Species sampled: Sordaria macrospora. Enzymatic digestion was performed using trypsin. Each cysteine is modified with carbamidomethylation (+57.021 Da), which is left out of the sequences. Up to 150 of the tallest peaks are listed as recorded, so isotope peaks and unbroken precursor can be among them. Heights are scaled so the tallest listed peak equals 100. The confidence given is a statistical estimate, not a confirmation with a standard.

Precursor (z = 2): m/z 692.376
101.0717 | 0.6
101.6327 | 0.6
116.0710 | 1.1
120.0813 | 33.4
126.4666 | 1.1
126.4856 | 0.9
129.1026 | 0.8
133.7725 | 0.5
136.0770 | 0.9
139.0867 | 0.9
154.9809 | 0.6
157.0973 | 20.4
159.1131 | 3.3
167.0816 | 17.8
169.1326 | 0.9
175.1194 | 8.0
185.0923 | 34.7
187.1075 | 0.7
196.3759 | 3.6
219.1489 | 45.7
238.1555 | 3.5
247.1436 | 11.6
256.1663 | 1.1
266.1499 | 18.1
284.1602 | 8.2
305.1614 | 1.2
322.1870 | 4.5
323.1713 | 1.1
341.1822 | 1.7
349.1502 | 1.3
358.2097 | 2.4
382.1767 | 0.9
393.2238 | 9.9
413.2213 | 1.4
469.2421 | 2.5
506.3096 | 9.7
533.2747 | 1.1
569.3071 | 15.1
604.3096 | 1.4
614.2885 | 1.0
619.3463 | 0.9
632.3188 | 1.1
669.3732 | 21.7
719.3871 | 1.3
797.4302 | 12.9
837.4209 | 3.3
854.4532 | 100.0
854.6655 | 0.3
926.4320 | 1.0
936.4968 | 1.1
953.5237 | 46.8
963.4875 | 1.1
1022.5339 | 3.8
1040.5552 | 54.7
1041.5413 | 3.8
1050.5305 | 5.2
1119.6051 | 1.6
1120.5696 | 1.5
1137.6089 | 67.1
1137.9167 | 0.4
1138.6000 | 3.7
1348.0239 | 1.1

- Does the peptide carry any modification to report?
  Nope.

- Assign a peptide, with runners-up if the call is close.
  FVPSVGQYLAFR, probability 99%

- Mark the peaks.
  immonium Q at 101.0717 | immonium F at 120.0813 | internal VG-CO at 129.1026 | immonium Y at 136.0770 | internal VG at 157.0973 | internal SV-CO at 159.1131 | internal PS-H2O at 167.0816 | y(1) at 175.1194 | internal PS at 185.0923 | internal SV at 187.1075 | a(2) at 219.1489 | b(2) at 247.1436 | internal VPS-H2O at 266.1499 | internal VPS at 284.1602 | y(2)-NH3 at 305.1614 | y(2) at 322.1870 | internal PSVG at 341.1822 | internal GQY at 349.1502 | y(3) at 393.2238 | b(4)-H2O at 413.2213 | internal PSVGQ at 469.2421 | y(4) at 506.3096 | y(10)(2+) at 569.3071 | y(5) at 669.3732 | y(6) at 797.4302 | y(7)-NH3 at 837.4209 | y(7) at 854.4532 | y(8)-NH3 at 936.4968 | y(8) at 953.5237 | y(9) at 1040.5552 | y(10)-H2O at 1119.6051 | y(10) at 1137.6089

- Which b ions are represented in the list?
  b2.

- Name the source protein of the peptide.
  Acyltransferase MbtK/IucB-like conserved domain-containing protein (SMACR_03581, A0A8S9A7N2), residues 311 to 322.

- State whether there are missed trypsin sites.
  Count: 0.

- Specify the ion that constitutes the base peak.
  You are looking at y(7) at m/z 854.4532, which corresponds to the last 7 residues (GQYLAFR), charge 1+.